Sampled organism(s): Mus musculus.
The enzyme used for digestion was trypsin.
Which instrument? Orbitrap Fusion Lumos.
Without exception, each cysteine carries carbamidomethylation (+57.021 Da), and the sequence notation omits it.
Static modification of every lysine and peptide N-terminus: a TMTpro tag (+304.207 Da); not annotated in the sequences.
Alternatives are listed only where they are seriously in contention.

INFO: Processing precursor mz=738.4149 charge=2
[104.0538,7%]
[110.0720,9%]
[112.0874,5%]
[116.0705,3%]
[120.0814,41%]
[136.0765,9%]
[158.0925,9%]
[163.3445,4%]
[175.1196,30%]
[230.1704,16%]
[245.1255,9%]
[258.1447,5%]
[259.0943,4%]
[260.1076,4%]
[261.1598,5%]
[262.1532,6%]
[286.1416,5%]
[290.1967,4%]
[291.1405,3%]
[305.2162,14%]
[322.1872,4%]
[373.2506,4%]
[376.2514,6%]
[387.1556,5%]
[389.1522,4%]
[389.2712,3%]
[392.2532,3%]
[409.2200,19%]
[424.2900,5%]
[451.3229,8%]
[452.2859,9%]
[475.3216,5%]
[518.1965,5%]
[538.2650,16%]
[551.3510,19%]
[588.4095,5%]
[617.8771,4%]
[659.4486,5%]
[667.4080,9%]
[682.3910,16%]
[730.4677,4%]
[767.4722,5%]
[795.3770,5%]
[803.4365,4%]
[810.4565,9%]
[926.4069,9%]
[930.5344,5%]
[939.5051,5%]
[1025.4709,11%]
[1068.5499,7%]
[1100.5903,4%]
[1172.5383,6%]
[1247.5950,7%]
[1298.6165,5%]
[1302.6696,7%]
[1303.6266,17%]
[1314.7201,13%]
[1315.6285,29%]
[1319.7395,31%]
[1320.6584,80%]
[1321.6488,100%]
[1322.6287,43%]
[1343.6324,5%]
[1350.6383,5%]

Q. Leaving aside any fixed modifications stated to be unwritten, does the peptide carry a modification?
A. No reportable modification.

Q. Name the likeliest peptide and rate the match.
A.
#1 AVLAASSSYFR, probability 98%

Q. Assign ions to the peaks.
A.
120.0814 → imm(F)
175.1196 → y1
305.2162 → intact tag
136.0765 → imm(Y)
158.0925 → y1-NH3
376.2514 → b1
112.0874 → imm(R-NH3)
659.4486 → b4
588.4095 → b3
475.3216 → b2
1100.5903 → y10
730.4677 → b5
322.1872 → y2
Looks chimeric with: FVMQEEFSR [z=2] - y2 262.1532, y3 409.2200, y4 538.2650, b2 551.3510, b3 682.3910, b4 810.4565, y7 926.4069, y8 1025.4709